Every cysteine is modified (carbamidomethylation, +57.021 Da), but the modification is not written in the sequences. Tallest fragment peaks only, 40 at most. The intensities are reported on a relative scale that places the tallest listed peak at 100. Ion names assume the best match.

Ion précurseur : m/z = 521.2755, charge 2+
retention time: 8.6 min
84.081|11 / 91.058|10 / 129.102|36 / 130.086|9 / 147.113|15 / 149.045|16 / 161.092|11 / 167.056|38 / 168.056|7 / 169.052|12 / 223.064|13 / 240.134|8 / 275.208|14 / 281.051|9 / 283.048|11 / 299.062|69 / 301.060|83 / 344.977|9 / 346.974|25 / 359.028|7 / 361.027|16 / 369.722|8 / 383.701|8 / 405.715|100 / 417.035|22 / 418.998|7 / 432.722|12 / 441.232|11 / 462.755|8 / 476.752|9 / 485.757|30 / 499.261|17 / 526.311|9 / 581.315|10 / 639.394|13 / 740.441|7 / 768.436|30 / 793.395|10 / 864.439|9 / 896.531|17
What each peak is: 161.092 [y_2 +AA], 405.715 [b_7^2], 441.232 [b_8^2 +A], 476.752 [b_9^2 +A], 581.315 [b_5-NH3], 793.395 [b_7-NH3], 864.439 [b_8-NH3], 432.722 [b_8-NH3^2]
Matches:
#1 SRRPTPDAAA [high]
Chemical formula: C42H72N16O15
Matched intensity: 22%
Bonds covered: 3 of 9
Organism: Frankia alni
Residues whose order the peaks leave open: S1-D7
Likely co-fragmented peptide: GRNVVLEKK, charge 2, m/z 521.82; its peaks: 147.113 [y_1], 275.208 [y_2], 526.311 [b_5], 639.394 [b_6], 768.436 [b_7], 896.531 [b_8]

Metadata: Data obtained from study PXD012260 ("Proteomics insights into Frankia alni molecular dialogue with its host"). Source species: Frankia alni ACN14a. Experimental condition: strain: ACN14a. The peptides result from digestion with trypsin. Tandem mass spectra were obtained on Q Exactive.